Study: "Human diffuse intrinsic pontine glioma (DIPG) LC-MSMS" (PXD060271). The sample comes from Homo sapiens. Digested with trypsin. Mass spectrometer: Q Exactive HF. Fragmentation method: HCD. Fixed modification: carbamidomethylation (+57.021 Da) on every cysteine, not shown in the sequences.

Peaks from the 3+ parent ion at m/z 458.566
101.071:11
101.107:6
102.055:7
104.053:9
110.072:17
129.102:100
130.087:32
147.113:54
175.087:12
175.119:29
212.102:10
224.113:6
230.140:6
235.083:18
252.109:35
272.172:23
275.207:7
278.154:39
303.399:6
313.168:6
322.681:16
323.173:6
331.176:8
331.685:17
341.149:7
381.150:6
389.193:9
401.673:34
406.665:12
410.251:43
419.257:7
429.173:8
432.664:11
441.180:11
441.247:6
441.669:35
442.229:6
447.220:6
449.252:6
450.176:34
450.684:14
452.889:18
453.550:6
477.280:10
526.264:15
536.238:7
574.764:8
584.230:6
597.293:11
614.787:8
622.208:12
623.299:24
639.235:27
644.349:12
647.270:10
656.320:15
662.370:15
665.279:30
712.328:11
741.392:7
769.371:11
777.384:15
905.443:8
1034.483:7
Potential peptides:
1. KPNEGADGQW[Oxidation]KK [high]
PTMs: oxidation on W10
Molecular formula: C59H92N18O20
Calculated monoisotopic mass: 1372.6735 Da
Matched intensity: 39%
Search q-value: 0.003
Protein match: SERPINE1 mRNA-binding protein 1 (SERBP1, Q8NC51)
Taxon: Homo sapiens
Residues whose order the peaks leave open: G8-Q9
Fragment ions: 147.113 y1, 275.207 y2, 477.280 y3, 662.370 y5, 331.685 y5^2+, 777.384 y6, 389.193 y6^2+, 905.443 y8, 1034.483 y9, 574.764 y10^2+, 623.299 y11^2+, 526.264 b5, 597.293 b6, 712.328 b7, 129.102 y1-H2O, 130.087 y1-NH3, 614.787 y11-NH3^2+, 323.173 b3-NH3, 101.107 a1, 452.889 prec-NH3^3+, 584.230 internal-PNEGAD, 101.071 imm(Q), 102.055 imm(E)